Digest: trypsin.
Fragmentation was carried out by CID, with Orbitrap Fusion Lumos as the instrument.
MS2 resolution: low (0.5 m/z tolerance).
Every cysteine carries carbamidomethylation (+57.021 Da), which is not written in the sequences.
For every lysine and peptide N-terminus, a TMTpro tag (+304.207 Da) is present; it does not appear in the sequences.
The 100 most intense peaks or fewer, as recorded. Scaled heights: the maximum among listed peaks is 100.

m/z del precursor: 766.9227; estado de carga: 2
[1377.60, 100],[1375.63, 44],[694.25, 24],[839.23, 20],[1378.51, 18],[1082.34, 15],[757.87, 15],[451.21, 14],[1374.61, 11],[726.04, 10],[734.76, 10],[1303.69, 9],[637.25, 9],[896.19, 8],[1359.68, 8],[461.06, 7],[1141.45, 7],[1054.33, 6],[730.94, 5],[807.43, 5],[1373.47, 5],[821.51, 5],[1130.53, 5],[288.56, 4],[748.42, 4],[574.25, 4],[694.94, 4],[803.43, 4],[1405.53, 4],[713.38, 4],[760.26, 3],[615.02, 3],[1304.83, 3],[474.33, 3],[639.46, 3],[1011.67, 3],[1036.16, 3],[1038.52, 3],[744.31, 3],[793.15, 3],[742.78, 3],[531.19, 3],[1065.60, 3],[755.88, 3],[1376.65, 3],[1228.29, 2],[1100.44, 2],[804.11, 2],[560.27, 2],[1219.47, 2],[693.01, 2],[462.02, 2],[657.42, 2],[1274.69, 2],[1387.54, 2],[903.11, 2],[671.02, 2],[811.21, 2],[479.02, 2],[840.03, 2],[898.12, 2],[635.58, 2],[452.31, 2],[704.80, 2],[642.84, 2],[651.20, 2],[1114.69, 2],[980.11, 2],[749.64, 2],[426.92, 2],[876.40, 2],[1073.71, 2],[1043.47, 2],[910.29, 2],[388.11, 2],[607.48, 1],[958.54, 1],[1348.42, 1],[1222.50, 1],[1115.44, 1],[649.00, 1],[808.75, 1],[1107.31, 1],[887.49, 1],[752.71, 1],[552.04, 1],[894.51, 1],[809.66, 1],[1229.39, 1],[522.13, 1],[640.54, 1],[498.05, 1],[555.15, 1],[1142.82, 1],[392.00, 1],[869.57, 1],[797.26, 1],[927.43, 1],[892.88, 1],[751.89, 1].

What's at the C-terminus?
Lysine (K).

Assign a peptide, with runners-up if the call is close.
SSCSIGWK
Confidence: 99%
Close rivals: n/a

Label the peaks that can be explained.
{"451.21": "y1+", "637.25": "y2+", "694.25": "y3+", "807.43": "y4+", "1141.45": "y7+", "726.04": "b4+", "839.23": "b5+", "896.19": "b6+", "1082.34": "b7+", "461.06": "b2-H2O+", "757.87": "parent-H2O++", "452.31": "y1+ iso1", "462.02": "b2-H2O+ iso1"}

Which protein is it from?
Titin (TTN, Q8WZ42), residues 20825 to 20832.